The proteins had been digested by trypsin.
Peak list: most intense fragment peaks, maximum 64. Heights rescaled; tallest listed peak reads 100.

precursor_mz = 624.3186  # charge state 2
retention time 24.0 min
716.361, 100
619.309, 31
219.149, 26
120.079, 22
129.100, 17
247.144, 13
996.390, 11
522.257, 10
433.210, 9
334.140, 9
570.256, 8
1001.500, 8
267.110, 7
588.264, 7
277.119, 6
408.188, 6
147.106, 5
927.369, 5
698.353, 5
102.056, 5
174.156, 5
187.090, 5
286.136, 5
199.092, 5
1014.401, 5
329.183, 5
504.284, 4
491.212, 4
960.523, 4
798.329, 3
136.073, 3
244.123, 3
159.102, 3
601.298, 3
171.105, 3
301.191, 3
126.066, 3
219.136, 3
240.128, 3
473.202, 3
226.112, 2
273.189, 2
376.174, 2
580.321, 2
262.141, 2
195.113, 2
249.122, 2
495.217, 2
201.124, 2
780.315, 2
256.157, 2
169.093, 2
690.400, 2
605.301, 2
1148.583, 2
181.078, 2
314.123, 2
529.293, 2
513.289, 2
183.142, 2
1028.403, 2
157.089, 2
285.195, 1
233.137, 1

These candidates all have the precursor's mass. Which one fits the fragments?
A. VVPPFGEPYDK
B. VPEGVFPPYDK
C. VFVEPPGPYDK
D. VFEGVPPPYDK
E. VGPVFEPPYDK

The peptide is VFEGVPPPYDK (D). b and y ions matched to peaks: 3 for A, 4 for B, 5 for C, 7 for D and 4 for E.

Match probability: 95%
Interpreted peaks: 262.141 -> y2, 522.257 -> y4, 619.309 -> y5, 716.361 -> y6, 1001.500 -> y9, 247.144 -> b2, 433.210 -> b4, 601.298 -> y5-H2O, 698.353 -> y6-H2O, 219.149 -> a2, 195.113 -> int PP, 249.122 -> int FE-CO, 277.119 -> int FE, 334.140 -> int FEG, 473.202 -> int PPYD, 570.256 -> int PPPYD, 102.056 -> E immonium, 120.079 -> F immonium, 136.073 -> Y immonium